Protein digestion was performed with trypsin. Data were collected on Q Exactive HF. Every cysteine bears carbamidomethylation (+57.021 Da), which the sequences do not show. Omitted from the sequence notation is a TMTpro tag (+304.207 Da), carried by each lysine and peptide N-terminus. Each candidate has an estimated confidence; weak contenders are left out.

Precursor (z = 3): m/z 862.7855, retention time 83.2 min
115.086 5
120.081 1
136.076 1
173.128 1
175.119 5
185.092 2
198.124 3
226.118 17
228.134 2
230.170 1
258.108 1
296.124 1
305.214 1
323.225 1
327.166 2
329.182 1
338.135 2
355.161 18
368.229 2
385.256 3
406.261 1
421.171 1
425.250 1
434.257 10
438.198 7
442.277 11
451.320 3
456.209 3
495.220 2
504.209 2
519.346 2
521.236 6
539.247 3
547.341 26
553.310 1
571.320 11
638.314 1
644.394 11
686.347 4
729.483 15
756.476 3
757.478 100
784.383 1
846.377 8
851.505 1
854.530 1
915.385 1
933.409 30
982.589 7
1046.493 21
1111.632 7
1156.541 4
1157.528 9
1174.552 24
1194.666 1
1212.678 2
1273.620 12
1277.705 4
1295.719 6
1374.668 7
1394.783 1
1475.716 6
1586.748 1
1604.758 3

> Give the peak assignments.
175.119 y1
198.124 int PQ-CO
226.118 int PQ
228.134 int VQ
258.108 int QE
305.214 cleaved tag
329.182 int TVQ
355.161 int PQE
368.229 y3-NH3
385.256 y3
406.261 a1
425.250 y4-NH3
434.257 b1
442.277 y4
456.209 int PQET
519.346 a2
547.341 b2
553.310 y5-H2O
571.320 y5
644.394 b3
686.347 y6
729.483 a4
757.478 b4
846.377 y7
854.530 b5
933.409 y8
982.589 b6
1046.493 y9
1111.632 b7
1156.541 y10-H2O
1157.528 y10-NH3
1174.552 y10
1194.666 b8-H2O
1212.678 b8
1273.620 y11
1295.719 b9-H2O
1374.668 y12
1394.783 b10-H2O
1475.716 y13
1586.748 y14-H2O
1604.758 y14

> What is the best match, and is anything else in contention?
ELPLPQETTVQLSCDEGPLR 99%

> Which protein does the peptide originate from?
Immunoglobulin superfamily, DCC subclass, member 4 (Igdcc4, A0ABK0LS12), residues 116 to 135.

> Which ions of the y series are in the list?
y1, y3, y4, y5, y6, y7, y8, y9, y10, y11, y12, y13 and y14.